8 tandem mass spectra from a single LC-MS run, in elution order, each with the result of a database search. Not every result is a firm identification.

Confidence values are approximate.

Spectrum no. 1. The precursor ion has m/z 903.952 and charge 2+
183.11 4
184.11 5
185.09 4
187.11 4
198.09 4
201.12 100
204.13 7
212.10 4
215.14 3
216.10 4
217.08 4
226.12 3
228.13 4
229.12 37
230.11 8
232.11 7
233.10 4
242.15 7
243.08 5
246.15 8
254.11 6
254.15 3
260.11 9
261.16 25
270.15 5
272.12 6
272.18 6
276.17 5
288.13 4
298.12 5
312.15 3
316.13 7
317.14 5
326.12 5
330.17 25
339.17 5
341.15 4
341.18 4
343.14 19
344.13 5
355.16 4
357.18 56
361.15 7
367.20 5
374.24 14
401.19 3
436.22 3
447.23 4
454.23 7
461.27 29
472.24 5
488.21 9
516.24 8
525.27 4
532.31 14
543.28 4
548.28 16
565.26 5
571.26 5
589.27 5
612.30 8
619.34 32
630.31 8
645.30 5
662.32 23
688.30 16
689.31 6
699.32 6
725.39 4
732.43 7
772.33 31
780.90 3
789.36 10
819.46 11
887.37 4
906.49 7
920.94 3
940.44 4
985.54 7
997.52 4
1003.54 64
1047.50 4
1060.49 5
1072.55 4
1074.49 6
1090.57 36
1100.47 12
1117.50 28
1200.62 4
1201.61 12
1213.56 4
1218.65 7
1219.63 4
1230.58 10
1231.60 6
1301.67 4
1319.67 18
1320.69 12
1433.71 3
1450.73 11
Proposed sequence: DIQMTQSPSSLSASLGGK 0.99
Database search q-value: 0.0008
Neutral mass: 1805.889 Da
Peak annotations: internal SP at 185.09, y2-NH3 at 187.11, internal QS-H2O at 198.09, a2 at 201.12, y2 at 204.13, internal TQ-H2O at 212.10, internal QS at 216.10, internal LGG at 228.13, b2 at 229.12, internal TQ at 230.11, internal QM-CO at 232.11, internal MT at 233.10, internal IQ at 242.15, internal SPS-H2O at 254.11, internal QM at 260.11, y3 at 261.16, internal SPS at 272.12, internal TQS at 317.14, b3-H2O at 339.17, internal QMT-H2O at 343.14, b3 at 357.18, internal QMT at 361.15, y4 at 374.24, y5 at 461.27, internal PSSLS at 472.24, y6 at 532.31, internal PSSLSA at 543.28, b5-H2O at 571.26, b5 at 589.27, y7 at 619.34, y8 at 732.43, y16-H2O++ at 780.90, y9 at 819.46, y10 at 906.49, y11-H2O at 985.54, y11 at 1003.54, y12-H2O at 1072.55, y12 at 1090.57, y13-H2O at 1200.62, y13-NH3 at 1201.61, y14-H2O at 1301.67, y14 at 1319.67, y15 at 1450.73

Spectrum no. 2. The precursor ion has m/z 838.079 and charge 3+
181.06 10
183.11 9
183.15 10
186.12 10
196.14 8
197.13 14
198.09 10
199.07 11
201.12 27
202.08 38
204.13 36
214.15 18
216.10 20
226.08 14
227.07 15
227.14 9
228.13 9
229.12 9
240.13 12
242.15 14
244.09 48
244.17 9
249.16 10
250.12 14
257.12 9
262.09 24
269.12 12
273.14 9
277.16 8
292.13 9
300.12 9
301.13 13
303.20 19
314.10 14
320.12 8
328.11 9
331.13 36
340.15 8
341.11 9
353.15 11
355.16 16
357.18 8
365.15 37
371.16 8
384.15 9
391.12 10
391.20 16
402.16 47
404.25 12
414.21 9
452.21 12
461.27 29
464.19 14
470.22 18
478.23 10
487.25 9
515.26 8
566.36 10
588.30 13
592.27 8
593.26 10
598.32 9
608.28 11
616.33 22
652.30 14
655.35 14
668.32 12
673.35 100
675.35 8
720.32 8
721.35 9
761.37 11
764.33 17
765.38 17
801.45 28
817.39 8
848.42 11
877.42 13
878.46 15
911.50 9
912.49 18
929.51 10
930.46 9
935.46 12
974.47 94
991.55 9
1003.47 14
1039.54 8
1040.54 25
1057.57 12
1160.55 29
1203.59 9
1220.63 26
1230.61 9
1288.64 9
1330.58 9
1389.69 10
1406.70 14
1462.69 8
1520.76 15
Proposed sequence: no reliable match
Neutral mass: 2511.215 Da

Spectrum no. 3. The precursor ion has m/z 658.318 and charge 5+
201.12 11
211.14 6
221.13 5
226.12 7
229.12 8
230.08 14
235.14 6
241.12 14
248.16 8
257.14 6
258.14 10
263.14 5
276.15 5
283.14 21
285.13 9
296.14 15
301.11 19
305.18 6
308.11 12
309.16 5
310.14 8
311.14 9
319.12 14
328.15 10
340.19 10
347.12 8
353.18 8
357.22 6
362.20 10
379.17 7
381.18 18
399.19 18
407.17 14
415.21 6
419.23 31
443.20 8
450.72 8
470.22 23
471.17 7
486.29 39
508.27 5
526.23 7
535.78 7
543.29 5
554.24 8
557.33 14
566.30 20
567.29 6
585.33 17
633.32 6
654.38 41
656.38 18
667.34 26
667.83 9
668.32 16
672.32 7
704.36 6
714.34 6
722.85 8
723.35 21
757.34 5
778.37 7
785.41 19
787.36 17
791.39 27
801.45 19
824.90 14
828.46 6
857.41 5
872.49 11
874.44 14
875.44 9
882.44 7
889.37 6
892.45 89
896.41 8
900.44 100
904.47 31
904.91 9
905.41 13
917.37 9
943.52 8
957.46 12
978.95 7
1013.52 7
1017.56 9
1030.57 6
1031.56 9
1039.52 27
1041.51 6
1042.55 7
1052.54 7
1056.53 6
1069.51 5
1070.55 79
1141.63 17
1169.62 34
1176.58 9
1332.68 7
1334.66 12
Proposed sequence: ISRVEAEDLGVYYC[Carbamidomethyl]FQGSHFPYTFGGGTK picked at isotope +2 0.95
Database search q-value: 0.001
Neutral mass: 3286.554 Da (M+2 peak)
Peak annotations: b2 at 201.12, y2 at 248.16, y3 at 305.18, b3 at 357.22, y4 at 362.20, y5 at 419.23, b8++ at 450.72, internal YC[Carbamidomethyl]F at 471.17, b10++ at 535.78, y6 at 566.30, b5 at 585.33, b6 at 656.38, y7 at 667.34, b7 at 785.41, b8-H2O at 882.44, b8 at 900.44, b9 at 1013.52, a10 at 1042.55, b10-H2O at 1052.54, b10 at 1070.55, a11 at 1141.63, b11 at 1169.62, b12 at 1332.68

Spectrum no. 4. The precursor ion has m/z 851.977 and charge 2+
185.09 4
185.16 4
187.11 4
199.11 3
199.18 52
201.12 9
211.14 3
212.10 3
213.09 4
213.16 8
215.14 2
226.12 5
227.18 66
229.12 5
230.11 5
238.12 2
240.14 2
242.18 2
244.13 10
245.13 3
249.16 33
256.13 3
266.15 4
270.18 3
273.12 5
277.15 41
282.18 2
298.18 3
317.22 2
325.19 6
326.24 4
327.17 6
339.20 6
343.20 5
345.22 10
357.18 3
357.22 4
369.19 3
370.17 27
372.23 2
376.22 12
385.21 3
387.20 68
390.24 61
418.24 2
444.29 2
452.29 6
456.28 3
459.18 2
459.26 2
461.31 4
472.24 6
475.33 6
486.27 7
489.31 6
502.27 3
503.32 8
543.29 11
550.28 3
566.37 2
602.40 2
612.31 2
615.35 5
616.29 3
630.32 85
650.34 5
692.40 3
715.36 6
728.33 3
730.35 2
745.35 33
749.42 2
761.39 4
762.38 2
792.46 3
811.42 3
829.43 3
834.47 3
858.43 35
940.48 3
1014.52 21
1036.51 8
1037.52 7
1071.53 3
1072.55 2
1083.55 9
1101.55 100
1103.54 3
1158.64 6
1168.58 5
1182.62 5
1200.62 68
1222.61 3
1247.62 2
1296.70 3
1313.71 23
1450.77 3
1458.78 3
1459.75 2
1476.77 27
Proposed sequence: LIYLVSK[Formyl]LDSGVPDR 0.90
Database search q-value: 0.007
Neutral mass: 1701.939 Da
Peak annotations: internal PD-CO at 185.09, internal LV-CO at 185.16, internal VS at 187.11, a2 at 199.18, internal LD-CO at 201.12, internal PD at 213.09, internal LV at 213.16, internal SK[Formyl]-H2O at 226.12, b2 at 227.18, internal LD at 229.12, internal K[Formyl]L-CO at 242.18, internal SK[Formyl] at 244.13, internal IY-CO at 249.16, internal K[Formyl]L at 270.18, y2-NH3 at 273.12, internal IY at 277.15, internal VSK[Formyl]-H2O at 325.19, internal SK[Formyl]L-H2O at 339.20, internal VSK[Formyl] at 343.20, internal SK[Formyl]L at 357.22, y3-H2O at 369.19, y3-NH3 at 370.17, b3-H2O at 372.23, internal YLV at 376.22, internal K[Formyl]LD at 385.21, y3 at 387.20, b3 at 390.24, internal LVSK[Formyl] at 456.28, internal SK[Formyl]LD at 472.24, a4 at 475.33, y4 at 486.27, internal IYLV at 489.31, b4 at 503.32, y5 at 543.29, b5 at 602.40, y6-H2O at 612.31, y6 at 630.32, y7-NH3 at 728.33, y7 at 745.35, y8 at 858.43, y9 at 1014.52, y10-H2O at 1083.55, y10 at 1101.55, y11-H2O at 1182.62, y11 at 1200.62, y12 at 1313.71, y13-NH3 at 1459.75, y13 at 1476.77

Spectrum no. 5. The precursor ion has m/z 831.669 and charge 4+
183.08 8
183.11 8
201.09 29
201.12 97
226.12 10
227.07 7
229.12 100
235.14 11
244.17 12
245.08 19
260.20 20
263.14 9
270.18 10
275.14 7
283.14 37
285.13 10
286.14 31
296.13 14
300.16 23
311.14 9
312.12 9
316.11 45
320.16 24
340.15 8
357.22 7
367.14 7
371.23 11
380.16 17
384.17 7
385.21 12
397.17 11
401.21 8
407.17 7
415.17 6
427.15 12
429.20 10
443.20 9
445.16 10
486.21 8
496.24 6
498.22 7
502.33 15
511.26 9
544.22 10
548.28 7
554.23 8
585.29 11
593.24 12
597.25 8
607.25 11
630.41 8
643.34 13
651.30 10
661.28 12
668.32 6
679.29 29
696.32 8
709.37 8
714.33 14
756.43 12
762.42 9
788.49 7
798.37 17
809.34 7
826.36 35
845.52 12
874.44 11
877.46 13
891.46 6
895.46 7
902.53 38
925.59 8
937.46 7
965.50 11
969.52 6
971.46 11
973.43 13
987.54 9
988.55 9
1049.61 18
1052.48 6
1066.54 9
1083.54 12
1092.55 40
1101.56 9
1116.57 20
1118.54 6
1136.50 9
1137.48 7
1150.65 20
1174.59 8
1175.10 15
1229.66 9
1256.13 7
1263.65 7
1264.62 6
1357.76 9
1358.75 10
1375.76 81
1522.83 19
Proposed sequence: unidentified
Neutral mass: 3322.647 Da

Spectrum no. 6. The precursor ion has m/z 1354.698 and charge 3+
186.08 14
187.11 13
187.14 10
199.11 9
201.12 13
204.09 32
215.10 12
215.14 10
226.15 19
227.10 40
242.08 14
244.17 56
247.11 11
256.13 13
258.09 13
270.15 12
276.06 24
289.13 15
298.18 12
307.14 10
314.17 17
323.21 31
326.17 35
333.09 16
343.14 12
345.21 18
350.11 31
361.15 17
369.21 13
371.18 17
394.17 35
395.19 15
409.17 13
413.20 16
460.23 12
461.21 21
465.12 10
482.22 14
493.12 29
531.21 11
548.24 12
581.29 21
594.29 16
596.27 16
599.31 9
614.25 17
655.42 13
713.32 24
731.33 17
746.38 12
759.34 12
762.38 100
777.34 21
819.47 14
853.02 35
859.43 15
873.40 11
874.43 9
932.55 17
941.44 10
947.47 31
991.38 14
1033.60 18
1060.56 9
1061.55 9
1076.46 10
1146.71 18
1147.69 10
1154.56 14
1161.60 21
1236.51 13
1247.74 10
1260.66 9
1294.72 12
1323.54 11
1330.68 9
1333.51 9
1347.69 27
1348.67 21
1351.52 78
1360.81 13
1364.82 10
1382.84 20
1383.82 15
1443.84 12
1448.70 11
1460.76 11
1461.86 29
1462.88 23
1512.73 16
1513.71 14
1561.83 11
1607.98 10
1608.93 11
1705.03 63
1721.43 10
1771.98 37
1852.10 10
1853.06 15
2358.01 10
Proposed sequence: DC[Carbamidomethyl]GC[Carbamidomethyl]KPC[Carbamidomethyl]IC[Carbamidomethyl]TVPEVSSVFIFPPKPK[Carboxymethyl]DVLTITLTPK 0.30
Neutral mass: 4061.072 Da
Peak annotations: y2-H2O at 226.15, y2 at 244.17, b2 at 276.06, b3 at 333.09, y3 at 345.21, a4 at 465.12, b4 at 493.12, b8 at 991.38, b11-H2O at 1333.51, p-H2O+++ at 1348.67, b11 at 1351.52, y12 at 1383.82, y14 at 1608.93, y30++ at 1721.43, y16 at 1853.06

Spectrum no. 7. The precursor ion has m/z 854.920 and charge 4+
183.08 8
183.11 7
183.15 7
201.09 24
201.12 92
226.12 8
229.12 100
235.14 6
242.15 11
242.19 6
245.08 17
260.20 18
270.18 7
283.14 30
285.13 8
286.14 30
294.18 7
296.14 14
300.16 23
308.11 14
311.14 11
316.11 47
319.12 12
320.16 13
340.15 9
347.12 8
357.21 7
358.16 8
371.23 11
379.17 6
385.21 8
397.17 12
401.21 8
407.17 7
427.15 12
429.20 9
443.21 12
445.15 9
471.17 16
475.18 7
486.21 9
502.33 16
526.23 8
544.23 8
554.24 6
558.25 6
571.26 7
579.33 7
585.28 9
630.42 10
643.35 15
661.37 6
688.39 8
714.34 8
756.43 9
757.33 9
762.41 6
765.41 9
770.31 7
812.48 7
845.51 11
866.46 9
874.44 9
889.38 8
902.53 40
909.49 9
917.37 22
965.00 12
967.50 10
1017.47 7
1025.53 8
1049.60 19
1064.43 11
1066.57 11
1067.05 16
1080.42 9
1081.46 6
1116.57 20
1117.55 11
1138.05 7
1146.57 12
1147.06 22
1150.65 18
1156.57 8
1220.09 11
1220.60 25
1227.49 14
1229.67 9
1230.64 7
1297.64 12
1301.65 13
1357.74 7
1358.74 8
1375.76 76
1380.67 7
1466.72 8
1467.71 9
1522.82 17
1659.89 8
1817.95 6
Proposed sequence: MEAEDLGIYFC[Carbamidomethyl]SQTTHVPWTFGGGTKLEIK picked at isotope +1 0.60
Neutral mass: 3415.651 Da (M+1 peak)
Peak annotations: y2-H2O at 242.19, y2 at 260.20, y3-H2O at 371.23, y4 at 502.33, y5 at 630.42, y8 at 845.51, y9 at 902.53, y10 at 1049.60, y11 at 1150.65

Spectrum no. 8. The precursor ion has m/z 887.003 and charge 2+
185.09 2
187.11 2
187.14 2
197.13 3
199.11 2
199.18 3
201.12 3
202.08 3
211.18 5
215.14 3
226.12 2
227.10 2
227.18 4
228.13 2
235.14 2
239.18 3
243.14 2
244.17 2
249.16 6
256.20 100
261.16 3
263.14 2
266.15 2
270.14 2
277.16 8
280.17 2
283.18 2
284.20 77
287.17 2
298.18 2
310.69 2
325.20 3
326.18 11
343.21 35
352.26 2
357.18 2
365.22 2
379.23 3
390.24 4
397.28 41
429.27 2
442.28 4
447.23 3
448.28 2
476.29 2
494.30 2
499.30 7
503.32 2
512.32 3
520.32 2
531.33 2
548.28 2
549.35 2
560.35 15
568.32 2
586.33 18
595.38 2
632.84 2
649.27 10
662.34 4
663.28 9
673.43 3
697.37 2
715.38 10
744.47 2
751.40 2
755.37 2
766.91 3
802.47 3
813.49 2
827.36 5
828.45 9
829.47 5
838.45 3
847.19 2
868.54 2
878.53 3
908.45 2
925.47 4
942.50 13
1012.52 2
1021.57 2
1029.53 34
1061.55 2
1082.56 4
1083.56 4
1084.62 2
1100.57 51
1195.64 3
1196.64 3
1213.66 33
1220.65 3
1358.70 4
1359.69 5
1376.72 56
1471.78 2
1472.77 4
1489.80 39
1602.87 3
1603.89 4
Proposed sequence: [Carbamidomethyl]-LLIYLASNLESGVPAR 0.75
Neutral mass: 1771.991 Da
Peak annotations: internal VP at 197.13, internal LI-CO at 199.18, internal SN at 202.08, internal LE-CO at 215.14, internal LI at 227.18, internal NL at 228.13, internal LE at 243.14, internal IY-CO at 249.16, a2 at 256.20, internal IY at 277.16, b2 at 284.20, y3-H2O at 325.20, y3-NH3 at 326.18, y3 at 343.21, internal NLE at 357.18, internal LIY at 390.24, b3 at 397.28, y4 at 442.28, y5 at 499.30, b4 at 560.35, y6-H2O at 568.32, y6 at 586.33, b5 at 673.43, y7-H2O at 697.37, y7 at 715.38, b6 at 744.47, b7-H2O at 813.49, y8 at 828.45, y9-NH3 at 925.47, y9 at 942.50, y10 at 1029.53, y11-H2O at 1082.56, y11-H2O isotope at 1083.56, y11 at 1100.57, y12-H2O at 1195.64, y12-NH3 at 1196.64, y12 at 1213.66, y13-H2O at 1358.70, y13-NH3 at 1359.69, y13 at 1376.72, y14-NH3 at 1472.77, y14 at 1489.80

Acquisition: Protease: trypsin. Spectra from Q Exactive, fragmentation method HCD.